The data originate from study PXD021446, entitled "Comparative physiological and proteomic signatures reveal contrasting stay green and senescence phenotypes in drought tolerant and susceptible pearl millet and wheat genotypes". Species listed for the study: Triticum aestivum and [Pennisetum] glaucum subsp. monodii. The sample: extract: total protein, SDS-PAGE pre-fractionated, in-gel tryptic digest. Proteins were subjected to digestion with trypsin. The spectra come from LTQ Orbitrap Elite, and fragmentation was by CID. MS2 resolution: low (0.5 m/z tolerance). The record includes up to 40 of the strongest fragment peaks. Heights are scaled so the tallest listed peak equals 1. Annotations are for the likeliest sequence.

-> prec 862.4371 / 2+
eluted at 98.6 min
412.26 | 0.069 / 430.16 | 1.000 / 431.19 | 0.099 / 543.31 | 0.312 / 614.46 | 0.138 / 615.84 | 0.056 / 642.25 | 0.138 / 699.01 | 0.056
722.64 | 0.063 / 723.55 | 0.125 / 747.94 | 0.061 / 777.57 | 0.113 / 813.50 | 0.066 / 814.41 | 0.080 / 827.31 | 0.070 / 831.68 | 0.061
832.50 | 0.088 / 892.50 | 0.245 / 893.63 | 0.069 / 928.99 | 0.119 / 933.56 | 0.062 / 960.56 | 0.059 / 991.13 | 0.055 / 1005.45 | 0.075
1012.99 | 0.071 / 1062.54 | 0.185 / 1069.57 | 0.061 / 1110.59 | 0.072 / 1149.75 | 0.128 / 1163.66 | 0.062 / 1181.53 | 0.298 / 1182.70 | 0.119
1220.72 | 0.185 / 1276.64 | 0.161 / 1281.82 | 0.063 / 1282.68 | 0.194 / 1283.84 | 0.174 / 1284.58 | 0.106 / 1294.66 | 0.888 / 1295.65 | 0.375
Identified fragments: 412.26: y4-H2O+, 430.16: y4+, 431.19: y4+ isotope, 543.31: y5+, 614.46: y6+, 777.57: y7+, 814.41: b9-H2O+, 832.50: b9+, 892.50: y8+, 893.63: y8+ isotope, 1005.45: y9+, 1062.54: y10+, 1110.59: b11+, 1149.75: y11+, 1163.66: b12-H2O+, 1181.53: b12+, 1182.70: b12+ isotope, 1220.72: y12+, 1276.64: b13-H2O+, 1294.66: b13+, 1295.65: b13+ isotope
Proposed sequence: DGAFLASGLDYAIPTGR
Estimated probability: 99%
Competing matches: none
Monoisotopic mass: 1722.8577 Da
Precursor error: +1.1 ppm
Cleavages seen: 9 of 16
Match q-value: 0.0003
Observed mass: 1722.860 Da
Order taken from the database: D1-L5, P14-R17